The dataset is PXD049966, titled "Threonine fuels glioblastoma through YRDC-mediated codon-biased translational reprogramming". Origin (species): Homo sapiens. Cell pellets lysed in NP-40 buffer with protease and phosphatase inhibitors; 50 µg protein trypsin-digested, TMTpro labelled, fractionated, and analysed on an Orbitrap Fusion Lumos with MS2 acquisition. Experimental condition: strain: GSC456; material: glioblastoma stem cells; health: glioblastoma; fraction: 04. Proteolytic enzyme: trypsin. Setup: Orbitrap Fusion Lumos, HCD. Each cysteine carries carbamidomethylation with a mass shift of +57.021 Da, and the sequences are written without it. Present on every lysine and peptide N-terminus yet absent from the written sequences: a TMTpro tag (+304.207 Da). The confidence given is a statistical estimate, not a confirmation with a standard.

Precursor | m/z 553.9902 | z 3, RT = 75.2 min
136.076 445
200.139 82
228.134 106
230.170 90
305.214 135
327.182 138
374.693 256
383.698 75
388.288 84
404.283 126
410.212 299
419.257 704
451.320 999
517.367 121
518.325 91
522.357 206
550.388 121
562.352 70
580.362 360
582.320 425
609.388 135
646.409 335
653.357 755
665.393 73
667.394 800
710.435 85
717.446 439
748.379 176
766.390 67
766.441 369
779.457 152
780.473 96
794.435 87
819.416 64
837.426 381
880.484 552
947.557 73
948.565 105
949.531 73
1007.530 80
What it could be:
* NYALNISEK | confident
Modifications: only the fixed ones
Formula: C62[13C]14H124N14[15N]4O22
Monoisotopic mass: 1658.9489 Da
Mass error: -0.1 ppm
Intensity explained: 60%
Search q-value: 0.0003
Protein: Transmembrane channel-like protein 7 (TMC7, Q7Z402)
Taxon: Homo sapiens
Stretches of unproven order: none
Fragment assignments: 136.076 is Y immonium | 200.139 is internal-LN-CO | 228.134 is internal-LN | 305.214 is whole tag | 419.257 is b1 | 451.320 is y1 | 562.352 is y2-H2O | 580.362 is y2 | 582.320 is b2 | 653.357 is b3 | 667.394 is y3 | 766.441 is b4 | 780.473 is y4 | 880.484 is b5